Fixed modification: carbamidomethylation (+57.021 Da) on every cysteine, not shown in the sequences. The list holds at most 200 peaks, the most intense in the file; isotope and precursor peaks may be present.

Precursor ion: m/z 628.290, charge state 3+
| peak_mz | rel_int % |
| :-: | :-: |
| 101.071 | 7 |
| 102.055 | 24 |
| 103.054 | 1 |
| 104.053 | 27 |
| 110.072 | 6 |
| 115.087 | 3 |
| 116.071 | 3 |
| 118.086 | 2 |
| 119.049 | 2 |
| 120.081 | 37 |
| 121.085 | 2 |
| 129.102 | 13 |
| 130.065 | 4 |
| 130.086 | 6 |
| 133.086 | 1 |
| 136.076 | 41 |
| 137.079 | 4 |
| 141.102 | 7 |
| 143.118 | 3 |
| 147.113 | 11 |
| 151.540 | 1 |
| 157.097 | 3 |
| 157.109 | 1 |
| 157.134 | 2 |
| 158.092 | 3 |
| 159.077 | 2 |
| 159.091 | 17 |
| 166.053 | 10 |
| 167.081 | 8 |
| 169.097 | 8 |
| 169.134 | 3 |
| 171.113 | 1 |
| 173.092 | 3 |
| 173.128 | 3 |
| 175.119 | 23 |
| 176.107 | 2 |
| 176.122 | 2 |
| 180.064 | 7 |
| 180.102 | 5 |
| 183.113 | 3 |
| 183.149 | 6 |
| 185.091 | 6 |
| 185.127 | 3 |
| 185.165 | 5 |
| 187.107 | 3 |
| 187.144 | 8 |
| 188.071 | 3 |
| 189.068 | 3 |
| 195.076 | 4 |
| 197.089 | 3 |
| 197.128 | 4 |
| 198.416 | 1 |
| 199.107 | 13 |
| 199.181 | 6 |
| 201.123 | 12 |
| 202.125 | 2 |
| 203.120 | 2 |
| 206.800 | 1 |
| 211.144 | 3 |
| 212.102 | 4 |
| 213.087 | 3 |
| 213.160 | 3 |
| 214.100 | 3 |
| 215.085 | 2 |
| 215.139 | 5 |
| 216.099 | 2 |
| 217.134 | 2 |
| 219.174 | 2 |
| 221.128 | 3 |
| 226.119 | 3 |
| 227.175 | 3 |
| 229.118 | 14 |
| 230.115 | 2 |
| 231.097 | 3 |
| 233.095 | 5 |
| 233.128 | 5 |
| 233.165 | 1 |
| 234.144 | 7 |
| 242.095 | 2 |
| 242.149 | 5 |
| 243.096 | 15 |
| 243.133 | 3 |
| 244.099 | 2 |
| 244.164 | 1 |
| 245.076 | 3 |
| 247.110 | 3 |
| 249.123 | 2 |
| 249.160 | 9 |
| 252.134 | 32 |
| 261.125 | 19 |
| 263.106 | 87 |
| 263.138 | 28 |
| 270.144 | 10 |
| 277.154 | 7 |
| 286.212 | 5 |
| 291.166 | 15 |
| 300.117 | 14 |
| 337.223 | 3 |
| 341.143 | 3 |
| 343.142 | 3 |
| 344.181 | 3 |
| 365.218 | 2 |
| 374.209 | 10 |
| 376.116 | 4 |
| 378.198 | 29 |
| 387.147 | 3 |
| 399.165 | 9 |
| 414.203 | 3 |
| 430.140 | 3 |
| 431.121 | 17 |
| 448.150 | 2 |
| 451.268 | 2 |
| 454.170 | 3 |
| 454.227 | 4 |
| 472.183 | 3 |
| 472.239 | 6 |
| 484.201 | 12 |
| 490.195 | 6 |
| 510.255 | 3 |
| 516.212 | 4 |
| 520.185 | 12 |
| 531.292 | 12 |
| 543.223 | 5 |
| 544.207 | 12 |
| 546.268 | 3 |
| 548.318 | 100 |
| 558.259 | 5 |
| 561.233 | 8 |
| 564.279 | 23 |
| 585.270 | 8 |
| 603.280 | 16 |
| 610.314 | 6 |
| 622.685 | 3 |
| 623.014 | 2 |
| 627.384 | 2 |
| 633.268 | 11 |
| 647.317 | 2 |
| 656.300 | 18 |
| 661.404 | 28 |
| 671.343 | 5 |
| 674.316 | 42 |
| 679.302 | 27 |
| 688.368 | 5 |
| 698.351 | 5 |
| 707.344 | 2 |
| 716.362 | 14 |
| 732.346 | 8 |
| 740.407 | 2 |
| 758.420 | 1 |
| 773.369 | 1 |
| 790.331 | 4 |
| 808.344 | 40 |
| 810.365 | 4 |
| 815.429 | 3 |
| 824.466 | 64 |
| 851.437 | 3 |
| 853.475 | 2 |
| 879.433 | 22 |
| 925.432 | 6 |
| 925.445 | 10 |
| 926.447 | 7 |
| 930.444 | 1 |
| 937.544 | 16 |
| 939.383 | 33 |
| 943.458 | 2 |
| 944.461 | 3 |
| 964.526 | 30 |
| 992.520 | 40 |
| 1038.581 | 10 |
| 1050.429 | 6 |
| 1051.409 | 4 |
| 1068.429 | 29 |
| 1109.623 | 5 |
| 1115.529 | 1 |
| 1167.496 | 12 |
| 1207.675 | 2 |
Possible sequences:
* MGATELLVEMEDWSGSK (near certain)
Chemical formula: C80H127N19O29S2
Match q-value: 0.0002
From protein: Fibrinogen beta chain (fgb, Q6NYE1)
Position in protein: 329-345
Neutral mass: 1881.848 Da
Order taken from the database: M1-G2, A3-E5
Assignments:
147.113 y1
234.144 y2
291.166 y3
378.198 y4
564.279 y5
679.302 y6
808.344 y7
939.383 y8
1068.429 y9
1167.496 y10
189.068 b2
490.195 b5
603.280 b6
716.362 b7
815.429 b8
129.102 y1-H2O
130.086 y1-NH3
546.268 y5-H2O
790.331 y7-H2O
1050.429 y9-H2O
1051.409 y9-NH3
242.095 b3-H2O
343.142 b4-H2O
472.183 b5-H2O
585.270 b6-H2O
698.351 b7-H2O
688.368 a7
212.102 GAT-H2O internal
230.115 GAT internal
344.181 TEL internal
376.116 MED internal
102.055 imm. E
104.053 imm. M
159.091 imm. W

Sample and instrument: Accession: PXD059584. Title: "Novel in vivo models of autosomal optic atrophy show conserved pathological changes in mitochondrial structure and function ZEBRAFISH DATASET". organism=Danio rerio. Digestion enzyme: trypsin. Instrument used: Q Exactive. Peaks come from MaxQuant's processed lists, in which most multiply charged fragments are given as 1+.